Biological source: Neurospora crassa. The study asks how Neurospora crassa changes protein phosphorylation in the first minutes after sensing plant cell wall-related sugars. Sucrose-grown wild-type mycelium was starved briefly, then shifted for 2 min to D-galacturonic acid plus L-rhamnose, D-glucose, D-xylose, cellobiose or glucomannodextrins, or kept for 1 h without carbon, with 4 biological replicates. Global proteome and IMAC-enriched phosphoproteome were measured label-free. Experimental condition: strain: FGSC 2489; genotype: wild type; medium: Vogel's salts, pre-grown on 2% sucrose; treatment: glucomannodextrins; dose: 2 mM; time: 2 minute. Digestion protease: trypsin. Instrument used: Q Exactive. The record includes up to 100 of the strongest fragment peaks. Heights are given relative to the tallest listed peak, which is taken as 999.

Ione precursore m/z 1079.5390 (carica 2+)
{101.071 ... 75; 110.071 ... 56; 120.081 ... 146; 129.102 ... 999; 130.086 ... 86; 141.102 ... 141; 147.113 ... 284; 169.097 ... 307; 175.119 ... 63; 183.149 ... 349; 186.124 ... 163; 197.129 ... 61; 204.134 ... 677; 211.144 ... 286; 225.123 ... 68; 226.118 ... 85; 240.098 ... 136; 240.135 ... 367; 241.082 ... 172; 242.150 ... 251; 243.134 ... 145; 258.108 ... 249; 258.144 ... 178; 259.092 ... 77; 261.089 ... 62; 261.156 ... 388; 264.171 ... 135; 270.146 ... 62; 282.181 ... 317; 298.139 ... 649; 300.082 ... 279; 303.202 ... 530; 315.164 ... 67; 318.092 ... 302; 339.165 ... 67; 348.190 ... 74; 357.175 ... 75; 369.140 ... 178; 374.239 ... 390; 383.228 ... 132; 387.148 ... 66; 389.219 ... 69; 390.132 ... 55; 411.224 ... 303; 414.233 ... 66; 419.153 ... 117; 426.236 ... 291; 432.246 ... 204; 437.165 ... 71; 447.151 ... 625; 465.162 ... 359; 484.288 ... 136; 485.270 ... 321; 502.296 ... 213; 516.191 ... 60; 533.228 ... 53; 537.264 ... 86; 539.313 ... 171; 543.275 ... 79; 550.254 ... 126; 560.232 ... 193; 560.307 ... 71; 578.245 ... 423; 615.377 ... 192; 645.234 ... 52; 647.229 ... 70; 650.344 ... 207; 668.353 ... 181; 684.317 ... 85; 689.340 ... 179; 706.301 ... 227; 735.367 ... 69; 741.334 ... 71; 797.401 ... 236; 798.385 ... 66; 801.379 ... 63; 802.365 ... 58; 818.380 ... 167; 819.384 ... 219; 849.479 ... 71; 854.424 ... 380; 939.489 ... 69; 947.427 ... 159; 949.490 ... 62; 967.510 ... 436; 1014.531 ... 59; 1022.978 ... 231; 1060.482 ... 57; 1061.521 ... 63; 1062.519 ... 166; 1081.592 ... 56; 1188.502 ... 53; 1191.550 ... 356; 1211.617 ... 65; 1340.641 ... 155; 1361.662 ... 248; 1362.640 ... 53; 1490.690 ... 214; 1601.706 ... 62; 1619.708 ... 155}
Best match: IPAEKEEGIIMEEEQEVGK
P(correct): 0.99
Mods: none | Monoisotopic mass: 2157.0511 Da | Precursor mass error: +5.7 ppm | Cleavages seen: 17 of 18 | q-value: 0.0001 | Species: Neurospora crassa
Fragment assignments:
147.113 y1
204.134 y2
303.202 y3
432.246 y4
560.307 y5
689.340 y6
818.380 y7
947.427 y8
1191.550 y10
1361.662 y12
1490.690 y13
1022.978 y18^2+
211.144 b2
282.181 b3
411.224 b4
539.313 b5
668.353 b6
797.401 b7
854.424 b8
967.510 b9
1211.617 b11
735.367 b13^2+
129.102 y1-H2O
130.086 y1-NH3
186.124 y2-H2O
414.233 y4-H2O
543.275 y5-NH3
1601.706 y14-H2O
801.379 y14-H2O^2+
264.171 b3-H2O
650.344 b6-H2O
949.490 b9-H2O
183.149 a2
383.228 a4
298.139 int(PAE)
339.165 int(QEV-H2O)
357.175 int(QEV)
369.140 int(EEQ-H2O)
387.148 int(EEQ)
390.132 int(MEE)
426.236 int(PAEK)
516.191 int(EEEQ)
684.317 int(PAEKEE)
101.071 imm. Q